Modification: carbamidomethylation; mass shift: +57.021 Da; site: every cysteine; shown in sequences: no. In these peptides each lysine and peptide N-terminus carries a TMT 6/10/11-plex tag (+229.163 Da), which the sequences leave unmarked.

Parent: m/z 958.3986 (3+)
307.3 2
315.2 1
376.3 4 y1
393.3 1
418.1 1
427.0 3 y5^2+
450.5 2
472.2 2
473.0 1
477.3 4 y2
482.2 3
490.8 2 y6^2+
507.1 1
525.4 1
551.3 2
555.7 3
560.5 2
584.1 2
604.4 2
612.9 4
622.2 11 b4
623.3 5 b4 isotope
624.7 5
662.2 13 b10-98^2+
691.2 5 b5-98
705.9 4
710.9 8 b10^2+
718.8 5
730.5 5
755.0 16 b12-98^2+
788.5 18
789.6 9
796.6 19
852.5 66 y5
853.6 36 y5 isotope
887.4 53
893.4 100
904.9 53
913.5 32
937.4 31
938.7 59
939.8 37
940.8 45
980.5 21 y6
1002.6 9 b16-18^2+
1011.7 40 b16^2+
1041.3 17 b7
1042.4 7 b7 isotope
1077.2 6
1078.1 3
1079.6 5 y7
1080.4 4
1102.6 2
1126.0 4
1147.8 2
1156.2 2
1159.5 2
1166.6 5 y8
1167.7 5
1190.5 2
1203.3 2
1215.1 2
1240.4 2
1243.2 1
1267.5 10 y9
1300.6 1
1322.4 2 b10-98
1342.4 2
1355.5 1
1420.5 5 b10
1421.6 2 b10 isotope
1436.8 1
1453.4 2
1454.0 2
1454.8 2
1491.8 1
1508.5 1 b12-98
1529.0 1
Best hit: YGGDS(ph)DHPS(ph)DGETSVQPMM(ox)TK
Confidence: 70%
Next best: YGGDS(ph)DHPS(ph)DGETSVQPM(ox)MTK (30%)

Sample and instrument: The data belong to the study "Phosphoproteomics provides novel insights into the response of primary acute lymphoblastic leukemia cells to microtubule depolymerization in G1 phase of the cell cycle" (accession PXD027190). Source organism: Homo sapiens. Sample details: strain: ALL-5 primary acute lymphoblastic leukemia cells; material: cells (G1 phase, elutriated); health: acute lymphoblastic leukemia; medium: Iscove's Modified Dulbecco's Medium with supplements; extract: phosphopeptide enriched (TiO2 and Fe-NTA). Enzyme: trypsin. The spectra were recorded on Orbitrap Fusion Lumos. The fragment scans are low resolution (about ±0.5 m/z).